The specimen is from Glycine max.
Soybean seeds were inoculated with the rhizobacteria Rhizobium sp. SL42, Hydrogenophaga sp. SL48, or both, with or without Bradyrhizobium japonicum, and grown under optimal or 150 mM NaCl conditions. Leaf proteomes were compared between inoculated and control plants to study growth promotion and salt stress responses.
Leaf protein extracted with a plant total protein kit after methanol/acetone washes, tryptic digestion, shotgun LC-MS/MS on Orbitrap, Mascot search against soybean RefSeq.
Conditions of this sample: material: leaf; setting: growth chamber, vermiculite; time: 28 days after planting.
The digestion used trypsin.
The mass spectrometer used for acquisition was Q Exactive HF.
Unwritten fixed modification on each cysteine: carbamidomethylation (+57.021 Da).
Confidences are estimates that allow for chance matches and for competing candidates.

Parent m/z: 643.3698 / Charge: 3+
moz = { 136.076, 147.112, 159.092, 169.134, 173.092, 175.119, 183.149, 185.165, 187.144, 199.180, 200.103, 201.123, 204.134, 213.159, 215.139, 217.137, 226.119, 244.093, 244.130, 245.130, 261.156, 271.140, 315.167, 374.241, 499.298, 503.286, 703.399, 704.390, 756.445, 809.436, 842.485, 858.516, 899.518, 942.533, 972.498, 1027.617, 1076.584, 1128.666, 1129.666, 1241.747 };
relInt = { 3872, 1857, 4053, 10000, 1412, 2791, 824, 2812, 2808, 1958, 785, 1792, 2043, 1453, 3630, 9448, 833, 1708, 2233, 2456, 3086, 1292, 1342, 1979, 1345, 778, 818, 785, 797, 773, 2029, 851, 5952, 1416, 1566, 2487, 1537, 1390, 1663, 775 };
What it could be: {"IMTAAAQLTKPVSLELGGK": "near certain"}
Mods: none | Calculated monoisotopic mass: 1927.0812 Da | Explained intensity: 58% | Cleavages seen: 12 of 18 | Precursor neutral mass: 1927.088 Da | Residues the ladder does not order: I1-M2, T3-A4, A5-Q7, P11-V12, S13-L14
Peak identities: 147.112 y1 +K, 204.134 y2 +G, 261.156 y3 +G, 374.241 y4 +L, 503.286 y5 +E, 703.399 y7 +SL, 899.518 y9 +PV, 1027.617 y10 +K, 1128.666 y11 +T, 1241.747 y12 +L, 756.445 y15^2+ +AAQ, 842.485 y17^2+ +TA, 245.130 b2 +IM, 244.130 y3-17, 217.137 a2, 173.092 TA internal, 187.144 LT-28 internal, 200.103 AQ internal, 201.123 SL internal, 215.139 LT internal, 271.140 AAQ internal, 315.167 TAAA internal, 1129.666 y11 isotope